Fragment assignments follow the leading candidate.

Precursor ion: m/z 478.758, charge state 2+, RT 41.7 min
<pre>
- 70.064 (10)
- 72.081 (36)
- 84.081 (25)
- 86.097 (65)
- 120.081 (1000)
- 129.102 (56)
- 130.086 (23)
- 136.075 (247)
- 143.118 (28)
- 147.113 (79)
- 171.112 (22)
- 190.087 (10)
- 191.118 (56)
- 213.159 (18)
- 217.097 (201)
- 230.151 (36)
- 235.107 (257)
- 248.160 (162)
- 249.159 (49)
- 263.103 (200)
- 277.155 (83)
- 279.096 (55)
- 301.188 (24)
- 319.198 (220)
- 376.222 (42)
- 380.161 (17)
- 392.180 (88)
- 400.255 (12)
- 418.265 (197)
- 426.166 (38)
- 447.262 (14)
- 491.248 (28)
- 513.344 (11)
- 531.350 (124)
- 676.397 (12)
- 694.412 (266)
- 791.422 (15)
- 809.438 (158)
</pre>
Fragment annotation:
mz,ion
72.081,V immonium
84.081,K-NH3 immonium
86.097,L/I immonium
120.081,F immonium
129.102,y1-H2O
130.086,y1-NH3
136.075,Y immonium
143.118,int VA-CO
147.113,y1
171.112,int VA
213.159,int LV
230.151,y2-H2O
235.107,a2
248.160,y2
249.159,int YL-CO
263.103,b2
277.155,int YL
279.096,int DY
301.188,y3-H2O
319.198,y3
376.222,int YLV
392.180,int DYL
400.255,y4-H2O
418.265,y4
426.166,b3
447.262,int YLVA
491.248,int DYLV
513.344,y5-H2O
531.350,y5
676.397,y6-H2O
694.412,y6
791.422,y7-H2O
809.438,y7
Assignment: FDYLVATK
Estimated probability: 99%
Modified residues: none
Protein's organism: Sordaria macrospora
Measured neutral mass: 955.501 Da
Cleavage: one end was not made by the enzyme
Residues the ladder does not order: none

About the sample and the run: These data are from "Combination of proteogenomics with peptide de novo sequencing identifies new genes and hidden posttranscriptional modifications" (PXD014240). Organism of origin: Sordaria macrospora. Experimental condition: strain: R19027 (wild type); genotype: wild type; genome: PRJNA391581; material: mycelium; time: 7 days; medium: BMM liquid medium; method: trypsin digestion, pH 8. Protease used: trypsin.